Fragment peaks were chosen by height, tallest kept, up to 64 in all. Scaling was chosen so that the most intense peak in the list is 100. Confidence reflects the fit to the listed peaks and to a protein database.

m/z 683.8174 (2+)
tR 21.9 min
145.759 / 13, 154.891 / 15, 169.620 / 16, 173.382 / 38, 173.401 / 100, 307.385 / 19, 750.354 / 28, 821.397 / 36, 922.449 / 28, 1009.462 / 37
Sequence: LDESTATSQMQR (0.90)
Molecular formula: C53H91N17O23S
Backbone bonds with an ion: 4 of 11
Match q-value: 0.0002
Organism: Ferrimicrobium acidiphilum
Measured neutral mass: 1365.620 Da
Peak assignments:
y9	1009.462
y7	821.397
y8	922.449
y6	750.354

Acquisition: The biological material was derived from Ferrimicrobium acidiphilum DSM 19497. Recorded for this sample: run type: fraction series; strain: DSM 19497; material: cells; fraction: basic reverse phase fraction 04. Proteolysis: trypsin. MS2 spectra: HCD, acquired on Orbitrap Fusion.